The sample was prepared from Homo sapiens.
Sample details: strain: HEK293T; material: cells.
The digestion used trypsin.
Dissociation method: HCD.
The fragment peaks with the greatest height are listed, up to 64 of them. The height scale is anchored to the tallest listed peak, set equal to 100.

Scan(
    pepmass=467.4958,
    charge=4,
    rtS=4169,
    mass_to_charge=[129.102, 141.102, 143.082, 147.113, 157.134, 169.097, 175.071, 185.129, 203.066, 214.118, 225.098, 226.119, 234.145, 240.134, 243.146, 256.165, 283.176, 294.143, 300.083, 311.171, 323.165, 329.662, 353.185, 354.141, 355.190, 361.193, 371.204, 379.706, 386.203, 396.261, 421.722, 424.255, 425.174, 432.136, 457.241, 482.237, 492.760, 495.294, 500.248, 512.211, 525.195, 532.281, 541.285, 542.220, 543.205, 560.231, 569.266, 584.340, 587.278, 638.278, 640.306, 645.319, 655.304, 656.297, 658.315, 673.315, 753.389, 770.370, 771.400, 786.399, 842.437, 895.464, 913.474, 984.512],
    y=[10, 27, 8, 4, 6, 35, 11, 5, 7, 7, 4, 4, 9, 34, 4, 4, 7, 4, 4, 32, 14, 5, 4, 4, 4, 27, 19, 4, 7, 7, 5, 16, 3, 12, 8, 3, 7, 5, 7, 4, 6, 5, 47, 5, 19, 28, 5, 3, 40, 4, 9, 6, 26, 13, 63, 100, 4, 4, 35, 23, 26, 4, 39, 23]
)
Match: DSDNKILPAAALASEHSK [0.99]
Formula: C79H131N23O29 | Theoretical neutral mass: 1865.9483 Da | Precursor mass error: +3.1 ppm | Matched intensity: 91% | Cleavages seen: 15 of 17 | Source protein: E3 ubiquitin-protein ligase RBBP6 (RBBP6, Q7Z6E9) | Location: 431-448 | Organism: Homo sapiens | Residues whose order the peaks leave open: D1-S2, D3-N4
Fragment annotation: y1-H2O = 129.102, int PA-CO = 141.102, int AA = 143.082, y1 = 147.113, int AL-CO = 157.134, int PA = 169.097, a2 = 175.071, int AL = 185.129, b2 = 203.066, int AAA = 214.118, int HS = 225.098, y2 = 234.145, int PAA = 240.134, int NK = 243.146, int AAL = 256.165, y5++ = 294.143, b3-H2O = 300.083, int PAAA = 311.171, y6++ = 329.662, int SEH = 354.141, y11+++ = 361.193, y3 = 371.204, y7++ = 386.203, y8++ = 421.722, int PAAAL = 424.255, b4 = 432.136, y9++ = 457.241, y4-H2O = 482.237, y10++ = 492.760, int PAAALA = 495.294, y4 = 500.248, y11-H2O++ = 532.281, y11++ = 541.285, b5-H2O = 542.220, b5-NH3 = 543.205, b5 = 560.231, y5-H2O = 569.266, y5 = 587.278, y6-H2O = 640.306, a6 = 645.319, b6-H2O = 655.304, y6 = 658.315, b6 = 673.315, y7-H2O = 753.389, y7 = 771.400, b7 = 786.399, y8 = 842.437, y9-H2O = 895.464, y9 = 913.474, y10 = 984.512